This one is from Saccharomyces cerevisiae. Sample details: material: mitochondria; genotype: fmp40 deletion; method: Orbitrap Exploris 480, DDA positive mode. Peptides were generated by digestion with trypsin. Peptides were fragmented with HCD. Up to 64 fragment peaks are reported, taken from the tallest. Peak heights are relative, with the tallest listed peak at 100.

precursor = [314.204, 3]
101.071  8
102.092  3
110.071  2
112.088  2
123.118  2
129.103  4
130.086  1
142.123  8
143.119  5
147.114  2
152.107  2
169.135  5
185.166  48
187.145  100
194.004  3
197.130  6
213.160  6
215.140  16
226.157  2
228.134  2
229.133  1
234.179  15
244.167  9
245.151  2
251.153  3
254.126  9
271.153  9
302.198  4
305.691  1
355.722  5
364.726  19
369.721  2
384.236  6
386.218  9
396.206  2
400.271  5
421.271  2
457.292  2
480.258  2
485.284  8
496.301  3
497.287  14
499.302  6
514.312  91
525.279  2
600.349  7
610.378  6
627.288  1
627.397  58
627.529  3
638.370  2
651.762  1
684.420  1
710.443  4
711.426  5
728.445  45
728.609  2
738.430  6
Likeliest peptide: VITLNRPK (99%)
Formula: C42H77N13O11
Bond coverage: 7 of 7
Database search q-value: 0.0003
Protein: Small ribosomal subunit protein mS47 (EHD3, P28817)
Residues: 49-56
Protein's organism: Saccharomyces cerevisiae
Order not fixed by the main ion series: none
Matched peaks: R-NH3 immonium at 112.09; y1-H2O at 129.10; y1-NH3 at 130.09; y1 at 147.11; a2 at 185.17; int IT-CO at 187.15; int IT-H2O at 197.13; b2 at 213.16; int IT at 215.14; y2-H2O at 226.16; int LN at 228.13; y2 at 244.17; int NR at 271.15; y5-NH3 2+ at 305.69; y6-H2O 2+ at 355.72; y6 2+ at 364.73; int LNR at 384.24; y3 at 400.27; y7 2+ at 421.27; int TLNR at 485.28; y4-H2O at 496.30; y4-NH3 at 497.29; y4 at 514.31; y5 at 627.40; y6 at 728.45